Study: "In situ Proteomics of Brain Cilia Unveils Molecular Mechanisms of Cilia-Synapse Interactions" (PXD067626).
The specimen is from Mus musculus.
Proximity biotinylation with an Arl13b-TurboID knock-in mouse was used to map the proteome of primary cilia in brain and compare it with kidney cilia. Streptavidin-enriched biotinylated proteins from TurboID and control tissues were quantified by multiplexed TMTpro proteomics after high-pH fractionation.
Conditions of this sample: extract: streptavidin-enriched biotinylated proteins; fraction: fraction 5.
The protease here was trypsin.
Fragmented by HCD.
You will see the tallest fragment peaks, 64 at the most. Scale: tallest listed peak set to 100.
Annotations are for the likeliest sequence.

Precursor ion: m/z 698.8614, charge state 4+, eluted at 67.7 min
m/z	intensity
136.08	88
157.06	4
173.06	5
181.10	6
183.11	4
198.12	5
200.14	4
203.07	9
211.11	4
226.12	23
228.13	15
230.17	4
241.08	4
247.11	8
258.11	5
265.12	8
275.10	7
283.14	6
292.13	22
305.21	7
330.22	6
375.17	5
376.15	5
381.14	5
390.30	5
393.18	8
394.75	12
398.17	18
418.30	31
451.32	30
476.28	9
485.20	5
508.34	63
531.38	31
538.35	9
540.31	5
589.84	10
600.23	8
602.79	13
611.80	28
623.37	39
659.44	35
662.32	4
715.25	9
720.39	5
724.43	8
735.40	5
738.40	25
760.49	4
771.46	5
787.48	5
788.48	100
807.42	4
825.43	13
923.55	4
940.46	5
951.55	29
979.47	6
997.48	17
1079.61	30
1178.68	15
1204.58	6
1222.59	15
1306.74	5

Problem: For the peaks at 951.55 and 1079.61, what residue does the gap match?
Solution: For a gap of 128.06, the match is glutamine (Q), with residue mass 128.06.

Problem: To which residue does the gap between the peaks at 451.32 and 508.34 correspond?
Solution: It works out to 57.02, which fits glycine (G) (residue mass 57.02).

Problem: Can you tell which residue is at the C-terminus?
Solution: Lysine, i.e. K.

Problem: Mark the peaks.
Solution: 451.32 y1 +K[+304.2071]; 508.34 y2 +G; 623.37 y3 +D; 738.40 y4 +D; 825.43 y5 +S; 940.46 y6 +D; 997.48 y7 +G; 1222.59 y9 +PQ; 611.80 y9^2; 662.32 y10^2 +T; 418.30 b1 +[+304.2071]-I; 531.38 b2 +L; 659.44 b3 +Q; 788.48 b4 +E; 951.55 b5 +Y; 1079.61 b6 +Q; 1178.68 b7 +V; 1306.74 b8 +Q; 720.39 y4-18; 807.42 y5-18; 979.47 y7-18; 1204.58 y9-18; 602.79 y9-18^2; 771.46 b4-17; 390.30 a1; 760.49 a4; 923.55 a5; 173.06 internal GD; 198.12 internal PQ-28; 200.14 internal QV-28; 203.07 internal DS; 226.12 internal PQ; 228.13 internal QV; 247.11 internal YT-18; 258.11 internal QE; 265.12 internal YT; 283.14 internal PQG; 292.13 internal YQ; 375.17 internal QYT-18; 393.18 internal QYT; 398.17 internal PQGD; 485.20 internal PQGDS; 600.23 internal PQGDSD; 136.08 Imm-Y; 305.21 cleaved tag

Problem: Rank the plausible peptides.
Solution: [+304.2071]-ILQEYQVQYTPQGDSDDGK[+304.2071]
Chance of being right: 99%

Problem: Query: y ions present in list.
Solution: y1, y2, y3, y4, y5, y6, y7, y9 and y10.

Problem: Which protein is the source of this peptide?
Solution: Glutaminase kidney isoform, mitochondrial (Gls, D3Z7P3), residues 643 to 661.